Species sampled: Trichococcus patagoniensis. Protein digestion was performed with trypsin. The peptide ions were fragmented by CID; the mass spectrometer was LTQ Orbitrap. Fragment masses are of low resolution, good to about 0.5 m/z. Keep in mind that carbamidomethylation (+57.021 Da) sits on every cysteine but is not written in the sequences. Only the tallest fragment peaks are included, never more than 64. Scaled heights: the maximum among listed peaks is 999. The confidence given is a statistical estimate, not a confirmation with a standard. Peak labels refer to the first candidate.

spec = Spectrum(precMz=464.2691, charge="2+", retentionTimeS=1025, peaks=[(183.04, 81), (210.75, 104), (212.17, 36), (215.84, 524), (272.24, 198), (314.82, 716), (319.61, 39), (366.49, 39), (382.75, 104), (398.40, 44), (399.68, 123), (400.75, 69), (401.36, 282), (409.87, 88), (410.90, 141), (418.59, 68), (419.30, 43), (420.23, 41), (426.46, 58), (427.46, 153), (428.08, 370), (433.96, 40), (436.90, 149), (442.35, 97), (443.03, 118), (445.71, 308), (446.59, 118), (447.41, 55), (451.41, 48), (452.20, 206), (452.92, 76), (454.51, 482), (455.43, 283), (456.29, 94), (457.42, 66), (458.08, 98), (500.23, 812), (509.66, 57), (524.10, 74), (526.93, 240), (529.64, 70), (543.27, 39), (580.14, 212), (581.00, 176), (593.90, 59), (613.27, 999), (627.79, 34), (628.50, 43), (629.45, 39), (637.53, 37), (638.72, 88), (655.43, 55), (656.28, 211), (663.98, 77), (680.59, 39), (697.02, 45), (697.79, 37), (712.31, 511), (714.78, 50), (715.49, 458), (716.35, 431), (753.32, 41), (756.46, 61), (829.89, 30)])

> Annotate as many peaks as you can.
272.24: y2, 401.36: y3, 500.23: y4, 613.27: y5, 712.31: y6, 215.84: b2, 314.82: b3, 428.08: b4, 656.28: b6, 753.32: b7

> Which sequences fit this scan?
{"TNVIVEPR": 0.99}

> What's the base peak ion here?
The signal at m/z 613.27 corresponds to y5, namely the last 5 residues (IVEPR), charge 1+.

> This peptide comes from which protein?
Valine--tRNA ligase (valS, A0A2T5IR62), residues 351 to 358.

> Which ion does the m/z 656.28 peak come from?
What appears at m/z 656.28 is b6, namely the first 6 residues (TNVIVE), charge 1+.

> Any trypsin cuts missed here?
None present.